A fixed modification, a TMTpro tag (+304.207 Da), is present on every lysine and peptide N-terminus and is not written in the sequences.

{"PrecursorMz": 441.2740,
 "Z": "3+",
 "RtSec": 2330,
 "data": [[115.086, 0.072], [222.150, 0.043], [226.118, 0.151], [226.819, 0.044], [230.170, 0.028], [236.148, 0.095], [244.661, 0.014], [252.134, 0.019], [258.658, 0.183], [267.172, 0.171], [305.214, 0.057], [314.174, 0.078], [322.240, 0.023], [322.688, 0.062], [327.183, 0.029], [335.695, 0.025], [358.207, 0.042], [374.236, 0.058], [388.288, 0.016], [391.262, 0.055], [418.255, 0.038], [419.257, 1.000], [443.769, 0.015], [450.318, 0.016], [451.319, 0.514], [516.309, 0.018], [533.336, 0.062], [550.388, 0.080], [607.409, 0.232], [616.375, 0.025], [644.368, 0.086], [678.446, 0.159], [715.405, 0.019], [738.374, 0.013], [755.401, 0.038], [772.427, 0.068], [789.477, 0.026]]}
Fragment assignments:
- y1 +K, 451.319
- y2 +V, 550.388
- y3 +G, 607.409
- y4 +A, 678.446
- y4^3, 226.819
- b1 +N, 419.257
- b2 +P, 516.309
- b3 +Q, 644.368
- b4 +A, 715.405
- b5 +G, 772.427
- y5-NH3, 789.477
- y6-NH3^2, 443.769
- b5-NH3, 755.401
- a1, 391.262
- a3, 616.375
- internal PQ, 226.118
- cleaved tag, 305.214
Top hit: NPQAGVK
Confidence: firm, 99%
Modified residues: only the fixed ones | Matched intensity: 70% | Backbone bonds with an ion: 6 of 6

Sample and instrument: Digest: trypsin. The peptides were measured on Orbitrap Fusion Lumos.